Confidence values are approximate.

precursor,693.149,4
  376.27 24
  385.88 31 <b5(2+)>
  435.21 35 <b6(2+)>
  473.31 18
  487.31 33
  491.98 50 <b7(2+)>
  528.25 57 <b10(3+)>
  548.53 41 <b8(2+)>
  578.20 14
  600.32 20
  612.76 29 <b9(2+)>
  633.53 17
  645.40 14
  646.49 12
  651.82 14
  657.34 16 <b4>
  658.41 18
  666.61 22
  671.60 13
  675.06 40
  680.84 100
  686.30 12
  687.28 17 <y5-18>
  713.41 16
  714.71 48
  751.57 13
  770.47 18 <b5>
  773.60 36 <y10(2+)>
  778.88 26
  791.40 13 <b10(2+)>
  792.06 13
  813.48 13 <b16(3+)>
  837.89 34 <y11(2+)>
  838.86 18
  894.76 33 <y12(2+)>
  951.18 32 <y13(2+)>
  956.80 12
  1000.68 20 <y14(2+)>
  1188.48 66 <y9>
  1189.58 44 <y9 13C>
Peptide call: K[TMT6plex]GEILVIIEK[TMT6plex]PEEQWWSAR
Confidence: 0.90
Other possibilities: [TMT6plex]-KGEILVIIEK[TMT6plex]PEEQWWSAR (0.05)
The site of the modification is ambiguous.
Modifications: a TMT 6/10/11-plex tag on K1 and a TMT 6/10/11-plex tag on K10
Intensity explained: 53%
Bonds covered: 8 of 18
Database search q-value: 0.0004
Source protein: Crk-like protein (CRKL, P46109)
Location: 146-164
Taxon: Homo sapiens
Neutral mass: 2768.567 Da
Stretches of unproven order: K1-I4, P11-W16, S17-R19

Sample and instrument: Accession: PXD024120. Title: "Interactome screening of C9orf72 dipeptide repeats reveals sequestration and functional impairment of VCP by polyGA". Organism: Homo sapiens. Experimental condition: strain: HEK293T; material: cells; extract: streptavidin pull-down of biotinylated proteins; mixed conditions: BioID2 alone, BioID2-polyGP, -polyGA, -polyPA, -polyGR, -polyPR, pools. Peptides were produced with trypsin as the protease. Fragmentation by CID; spectra measured on Orbitrap Fusion Lumos. The fragment scans are low resolution (about ±0.5 m/z).